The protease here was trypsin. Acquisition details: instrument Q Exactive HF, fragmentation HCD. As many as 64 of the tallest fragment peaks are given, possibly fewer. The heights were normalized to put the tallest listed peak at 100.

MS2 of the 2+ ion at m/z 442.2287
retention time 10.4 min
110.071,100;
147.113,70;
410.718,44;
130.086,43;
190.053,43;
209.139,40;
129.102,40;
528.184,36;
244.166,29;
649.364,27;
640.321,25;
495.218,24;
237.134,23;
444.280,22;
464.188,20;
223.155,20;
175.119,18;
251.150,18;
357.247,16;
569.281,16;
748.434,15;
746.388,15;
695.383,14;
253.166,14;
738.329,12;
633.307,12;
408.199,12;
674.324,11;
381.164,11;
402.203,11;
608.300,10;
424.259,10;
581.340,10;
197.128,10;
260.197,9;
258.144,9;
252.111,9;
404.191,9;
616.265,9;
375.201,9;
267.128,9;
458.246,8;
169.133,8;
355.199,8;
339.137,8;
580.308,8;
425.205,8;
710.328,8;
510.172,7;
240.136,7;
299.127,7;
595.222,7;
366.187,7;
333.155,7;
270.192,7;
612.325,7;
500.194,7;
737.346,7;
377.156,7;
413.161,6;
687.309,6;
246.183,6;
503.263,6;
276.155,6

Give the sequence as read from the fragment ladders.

The precursor appears at m/z 442.2287 with charge 2+; its neutral mass is 882.443 Da.

y-ion series, C-terminus onward, starting at 19.018 (water plus a proton):
y1 147.113: +128.095 = K
y2 276.155: +129.042 = E
y 633.307: +357.152 = an unresolved gap
y 746.388: +113.081 = L/I
Subtracting the last y ion from MH+: 137.06 = H

Stepping through the b ions from the N-terminus, beginning from a proton (1.007):
b2 251.150: +250.143 = a mass that would fit H + L/I
b4 495.218: +244.068 = a mass that would fit D + E
b5 608.300: +113.082 = L/I
b6 737.346: +129.046 = E
MH+ less water exceeds the last b ion by 128.09, corresponding to K

So far the sequence reads HL(244.068 Da)LEK, with masses in place of the unread parts. Read L as L or I.

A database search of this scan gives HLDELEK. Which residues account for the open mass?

244.068 Da is DE, whose residues add up to 244.070.
Its calculated mass is 882.445 Da, and the precursor gives 882.443.

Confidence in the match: near certain, 99%
Peak assignments:
H immonium 110.07
y1-18 129.10
y1-17 130.09
y1 147.11
a2 223.16
b2 251.15
y2-18 258.14
y2 276.16
b4 495.22
a5 580.31
b5 608.30
y5 633.31
b6 737.35
y6 746.39